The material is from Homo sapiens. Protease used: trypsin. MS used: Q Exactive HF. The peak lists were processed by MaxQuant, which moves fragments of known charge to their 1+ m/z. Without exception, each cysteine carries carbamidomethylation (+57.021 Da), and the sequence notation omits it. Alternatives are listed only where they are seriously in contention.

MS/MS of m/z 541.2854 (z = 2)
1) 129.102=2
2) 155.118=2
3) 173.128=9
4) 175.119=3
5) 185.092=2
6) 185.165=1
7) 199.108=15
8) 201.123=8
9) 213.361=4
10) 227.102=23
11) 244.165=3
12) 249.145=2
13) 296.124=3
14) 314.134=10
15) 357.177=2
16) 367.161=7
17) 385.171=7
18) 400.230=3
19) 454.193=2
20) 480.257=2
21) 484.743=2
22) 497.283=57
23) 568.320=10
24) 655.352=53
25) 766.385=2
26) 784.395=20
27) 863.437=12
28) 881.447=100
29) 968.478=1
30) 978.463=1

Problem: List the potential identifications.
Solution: LSPESAPGPAR
Certainty: confident, 99%

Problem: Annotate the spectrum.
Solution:
- 173.128: a2
- 175.119: y1
- 185.092: int. SP
- 199.108: int. PE-CO
- 201.123: b2
- 227.102: int. PE
- 249.145: y5++
- 296.124: int. SPE-H2O
- 314.134: int. SPE
- 385.171: int. PESA
- 400.230: y4
- 480.257: y5-NH3
- 484.743: y10++
- 497.283: y5
- 568.320: y6
- 655.352: y7
- 766.385: y8-H2O
- 784.395: y8
- 863.437: y9-H2O
- 881.447: y9
- 968.478: y10